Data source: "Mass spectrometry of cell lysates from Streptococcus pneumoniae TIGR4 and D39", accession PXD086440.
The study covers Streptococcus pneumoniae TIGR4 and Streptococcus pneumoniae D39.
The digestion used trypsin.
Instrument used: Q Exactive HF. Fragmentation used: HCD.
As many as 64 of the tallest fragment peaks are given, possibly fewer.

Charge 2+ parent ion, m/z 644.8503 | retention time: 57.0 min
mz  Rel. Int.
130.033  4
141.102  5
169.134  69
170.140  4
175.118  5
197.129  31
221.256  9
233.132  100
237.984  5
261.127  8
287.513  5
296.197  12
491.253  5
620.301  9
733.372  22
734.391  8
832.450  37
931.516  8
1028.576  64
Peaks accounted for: {"175.118": "y1 +R", "491.253": "y4 +QTS", "620.301": "y5 +E", "733.372": "y6 +I", "832.450": "y7 +V", "931.516": "y8 +V", "1028.576": "y9 +P", "261.127": "b2 +M[Oxidation]I", "197.129": "b2-CH4SO", "233.132": "a2", "296.197": "int PVV"}
Candidates: {"M[Oxidation]IPVVIEQTSR": "99%"}
Molecular formula: C55H97N15O18S; Calculated monoisotopic mass: 1287.6857 Da; Precursor error: +0.3 ppm; Bond coverage: 7 of 10; Protein's organism: Streptococcus pneumoniae; Observed mass: 1287.686 Da